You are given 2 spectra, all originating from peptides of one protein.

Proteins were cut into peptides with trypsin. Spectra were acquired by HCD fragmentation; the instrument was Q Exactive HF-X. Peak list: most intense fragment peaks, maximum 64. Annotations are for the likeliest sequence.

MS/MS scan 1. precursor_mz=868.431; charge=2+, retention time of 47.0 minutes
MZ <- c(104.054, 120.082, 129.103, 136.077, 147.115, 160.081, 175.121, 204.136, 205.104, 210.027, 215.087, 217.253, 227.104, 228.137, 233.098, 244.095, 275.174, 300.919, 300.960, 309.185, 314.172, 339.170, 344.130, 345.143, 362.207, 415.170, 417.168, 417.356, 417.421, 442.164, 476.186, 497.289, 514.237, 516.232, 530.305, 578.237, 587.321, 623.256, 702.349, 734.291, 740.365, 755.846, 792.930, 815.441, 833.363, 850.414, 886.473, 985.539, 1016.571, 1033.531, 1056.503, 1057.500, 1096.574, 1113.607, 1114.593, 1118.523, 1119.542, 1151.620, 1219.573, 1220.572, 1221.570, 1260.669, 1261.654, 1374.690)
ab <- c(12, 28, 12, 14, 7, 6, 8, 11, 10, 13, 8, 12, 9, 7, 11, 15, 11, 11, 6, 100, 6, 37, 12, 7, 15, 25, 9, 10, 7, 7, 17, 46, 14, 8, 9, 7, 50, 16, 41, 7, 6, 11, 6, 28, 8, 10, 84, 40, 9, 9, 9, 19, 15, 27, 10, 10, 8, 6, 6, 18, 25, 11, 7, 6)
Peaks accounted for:
147.115: y1 +K
204.136: y2 +G
275.174: y3 +A
362.207: y4 +S
587.321: y7 +GPA
702.349: y8 +D
815.441: y9 +I
886.473: y10 +A
985.539: y11 +V
1113.607: y12 +Q
1260.669: y13 +F
233.098: b2 +MT
476.186: b4 +EN
623.256: b5 +F
129.103: y1-18
1096.574: y12-17
215.087: b2-18
344.130: b3-18
734.291: b6-17
833.363: b7-17
205.104: a2
228.137: int QV
244.095: int EN
345.143: int TEN
104.054: M immonium
120.082: F immonium
Peptide candidates:
  MTENFQVAIDGPASAGK (99%)

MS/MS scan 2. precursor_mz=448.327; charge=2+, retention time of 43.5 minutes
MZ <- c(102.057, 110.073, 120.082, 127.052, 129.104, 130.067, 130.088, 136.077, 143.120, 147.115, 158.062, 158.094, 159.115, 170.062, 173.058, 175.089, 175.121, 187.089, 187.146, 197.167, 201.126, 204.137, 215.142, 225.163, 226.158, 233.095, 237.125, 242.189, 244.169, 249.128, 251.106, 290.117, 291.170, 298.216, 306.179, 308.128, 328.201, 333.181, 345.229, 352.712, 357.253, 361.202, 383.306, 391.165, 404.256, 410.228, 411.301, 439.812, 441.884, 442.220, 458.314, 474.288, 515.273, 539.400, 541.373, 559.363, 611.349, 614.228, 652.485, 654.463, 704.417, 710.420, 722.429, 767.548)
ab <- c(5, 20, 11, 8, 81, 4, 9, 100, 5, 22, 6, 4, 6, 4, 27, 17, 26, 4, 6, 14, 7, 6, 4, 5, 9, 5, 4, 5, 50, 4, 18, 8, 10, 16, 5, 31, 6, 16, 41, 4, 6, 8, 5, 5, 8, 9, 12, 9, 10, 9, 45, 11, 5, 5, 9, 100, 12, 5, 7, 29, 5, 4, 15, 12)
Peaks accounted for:
147.115: y1 +K
244.169: y2 +P
357.253: y3 +L
541.373: y5 +AL
654.463: y6 +I
767.548: y7 +I
242.189: b2 +KI
539.400: b5 +IAL
652.485: b6 +L
129.104: y1-18
130.088: y1-17
226.158: y2-18
225.163: b2-17
439.812: prec-17^2+
Peptide candidates:
  KIIALLPK (99%)

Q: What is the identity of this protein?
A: Cytidylate kinase (cmk, A0AB35G0M4, Leuconostoc gelidum).

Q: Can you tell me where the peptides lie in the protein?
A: MTENFQVAIDGPASAGK (1-17), KIIALLPK (58-65).

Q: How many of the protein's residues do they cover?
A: 25 out of 225 residues (11%).